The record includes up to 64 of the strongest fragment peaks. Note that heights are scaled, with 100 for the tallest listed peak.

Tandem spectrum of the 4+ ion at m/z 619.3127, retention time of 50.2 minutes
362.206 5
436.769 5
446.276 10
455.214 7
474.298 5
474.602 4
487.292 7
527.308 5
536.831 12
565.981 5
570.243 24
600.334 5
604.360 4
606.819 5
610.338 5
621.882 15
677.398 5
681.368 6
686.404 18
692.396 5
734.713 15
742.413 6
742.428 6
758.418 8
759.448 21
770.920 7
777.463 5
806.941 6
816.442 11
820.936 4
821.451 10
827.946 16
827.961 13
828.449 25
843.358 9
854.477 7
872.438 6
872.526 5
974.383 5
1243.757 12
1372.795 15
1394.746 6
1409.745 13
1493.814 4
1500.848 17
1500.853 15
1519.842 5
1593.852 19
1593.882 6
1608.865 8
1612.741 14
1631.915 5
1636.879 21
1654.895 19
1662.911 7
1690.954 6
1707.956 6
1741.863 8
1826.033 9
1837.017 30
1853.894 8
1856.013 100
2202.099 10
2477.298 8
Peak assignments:
m/z 487.292: y4
m/z 759.448: y7
m/z 872.526: y8
m/z 436.769: y8^2
m/z 536.831: y10^2
m/z 621.882: y12^2
m/z 686.404: y13^2
m/z 1500.848: y14
m/z 816.442: y15^2
m/z 843.358: b7
m/z 974.383: b8
m/z 742.413: y7-17
m/z 677.398: y13-18^2
Suggested sequence: C[Carbamidomethyl]IPLDEDMEEGISLISGKPSKR
Estimated confidence: fairly confident
Mods: carbamidomethylation on C1; Formula: C104H176N28O37S2; Theoretical neutral mass: 2473.2193 Da; Share of listed intensity explained: 19%; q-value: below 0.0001; Taxon: Chryseobacterium nematophagum; Measured neutral mass: 2473.222 Da; Stretches of unproven order: C1-D7, G11-I12, S13-L14, S16-K18, P19-R22

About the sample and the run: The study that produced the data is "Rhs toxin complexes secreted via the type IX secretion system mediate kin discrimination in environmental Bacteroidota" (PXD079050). Biological source: Chryseobacterium nematophagum. Sample details: material: culture supernatant (secreted proteins); time: overnight culture; extract: TCA precipitation. Proteolysis: trypsin. Spectra from timsTOF HT.